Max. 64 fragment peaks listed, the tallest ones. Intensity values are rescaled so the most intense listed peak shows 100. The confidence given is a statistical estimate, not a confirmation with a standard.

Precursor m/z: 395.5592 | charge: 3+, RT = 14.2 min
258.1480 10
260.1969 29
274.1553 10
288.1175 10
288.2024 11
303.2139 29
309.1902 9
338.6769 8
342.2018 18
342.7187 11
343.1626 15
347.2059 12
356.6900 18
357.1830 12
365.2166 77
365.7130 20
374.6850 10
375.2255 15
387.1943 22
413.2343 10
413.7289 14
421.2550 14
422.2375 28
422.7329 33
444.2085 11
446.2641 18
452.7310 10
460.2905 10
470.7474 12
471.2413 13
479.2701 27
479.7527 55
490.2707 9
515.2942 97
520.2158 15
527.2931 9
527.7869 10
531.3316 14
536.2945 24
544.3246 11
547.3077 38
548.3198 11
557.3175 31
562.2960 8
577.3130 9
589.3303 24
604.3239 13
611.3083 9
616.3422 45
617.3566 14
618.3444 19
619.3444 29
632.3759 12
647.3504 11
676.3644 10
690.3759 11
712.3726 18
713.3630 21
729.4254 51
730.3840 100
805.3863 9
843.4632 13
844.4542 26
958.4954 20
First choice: IIDINTPDRK (99%)
Modifications: none; Chemical formula: C51H89N15O17; Calculated mass: 1183.6561 Da; Error: -0.3 ppm; Share of listed intensity explained: 44%; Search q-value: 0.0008; From protein: Small ribosomal subunit protein bS1 (BHS09_18710, A0A4Y6CGN8); Protein positions: 521-530; Organism: Myxococcus xanthus; Precursor neutral mass: 1183.656 Da
Peak assignments: 258.15 -> y4^2; 303.21 -> y2; 342.20 -> b3; 343.16 -> internal-DIN; 356.69 -> y6-H2O^2; 357.18 -> y6-NH3^2; 413.23 -> y7-H2O^2; 413.73 -> y7-NH3^2; 422.24 -> y7^2; 444.21 -> internal-DINT; 470.75 -> y8-H2O^2; 471.24 -> y8-NH3^2; 479.75 -> y8^2; 515.29 -> y4; 527.29 -> y9-H2O^2; 536.29 -> y9^2; 616.34 -> y5; 712.37 -> y6-H2O; 713.36 -> y6-NH3; 730.38 -> y6; 843.46 -> y7; 958.50 -> y8

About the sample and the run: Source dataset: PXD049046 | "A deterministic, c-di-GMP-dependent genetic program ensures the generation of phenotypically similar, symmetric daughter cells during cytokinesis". Sample: Myxococcus xanthus. Recorded for this sample: material: cells; treatment: biotin 100 µM and cephalexin 35 µg/ml; time: 4 h; medium: 1% CTT liquid medium; extract: streptavidin enrichment of biotinylated proteins, on-bead tryptic digest. The proteins were cleaved with trypsin. Spectra were acquired by HCD fragmentation; the instrument was Orbitrap Exploris 480.